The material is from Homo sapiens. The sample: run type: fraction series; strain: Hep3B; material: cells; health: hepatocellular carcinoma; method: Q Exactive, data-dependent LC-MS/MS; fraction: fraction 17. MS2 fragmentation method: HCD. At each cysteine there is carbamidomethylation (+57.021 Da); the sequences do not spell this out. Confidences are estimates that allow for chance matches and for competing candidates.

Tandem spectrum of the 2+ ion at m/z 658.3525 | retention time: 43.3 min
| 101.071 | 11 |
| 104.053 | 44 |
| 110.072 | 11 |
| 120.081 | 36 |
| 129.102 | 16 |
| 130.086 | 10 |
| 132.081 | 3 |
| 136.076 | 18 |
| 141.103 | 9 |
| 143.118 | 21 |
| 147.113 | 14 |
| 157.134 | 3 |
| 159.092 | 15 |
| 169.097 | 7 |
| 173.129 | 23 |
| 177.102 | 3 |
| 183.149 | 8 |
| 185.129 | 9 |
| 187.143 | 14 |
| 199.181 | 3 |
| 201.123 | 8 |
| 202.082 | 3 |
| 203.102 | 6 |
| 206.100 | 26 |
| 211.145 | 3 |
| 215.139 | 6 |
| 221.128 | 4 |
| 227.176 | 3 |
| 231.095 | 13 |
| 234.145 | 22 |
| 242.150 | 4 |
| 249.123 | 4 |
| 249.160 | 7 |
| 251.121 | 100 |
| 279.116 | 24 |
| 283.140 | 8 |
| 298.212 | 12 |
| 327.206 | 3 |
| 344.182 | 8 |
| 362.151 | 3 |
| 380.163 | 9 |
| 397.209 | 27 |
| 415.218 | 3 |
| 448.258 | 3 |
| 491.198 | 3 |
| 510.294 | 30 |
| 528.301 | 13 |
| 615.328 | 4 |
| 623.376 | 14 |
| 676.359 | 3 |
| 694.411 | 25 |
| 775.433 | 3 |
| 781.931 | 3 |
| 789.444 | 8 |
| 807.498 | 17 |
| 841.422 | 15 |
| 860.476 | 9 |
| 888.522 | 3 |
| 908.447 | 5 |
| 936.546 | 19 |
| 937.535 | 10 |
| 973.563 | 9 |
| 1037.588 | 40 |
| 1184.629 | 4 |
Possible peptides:
  MFTELAILYSK (prob. 99%)
Modifications: none
Molecular formula: C62H98N12O17S
Monoisotopic mass: 1314.6894 Da
Mass error: +0.8 ppm
Backbone bonds with an ion: 9 of 10
Fragment annotation:
ion	m/z
y1 +K	147.113
y2 +S	234.145
y3 +Y	397.209
y4 +L	510.294
y5 +I	623.376
y6 +A	694.411
y7 +L	807.498
y8 +E	936.546
y9 +T	1037.588
b2 +MF	279.116
b3 +T	380.163
y1-H2O	129.102
y1-NH3	130.086
b3-H2O	362.151
b4-H2O	491.198
a2	251.121
int(LA-CO)	157.134
int(LA)	185.129
int(IL-CO)	199.181
int(FT-CO)	221.128
int(IL)	227.176
int(FT)	249.123
int(LAI)	298.212
int(TEL)	344.182
int(TELA)	415.218
immonium M	104.053
immonium F	120.081
immonium Y	136.076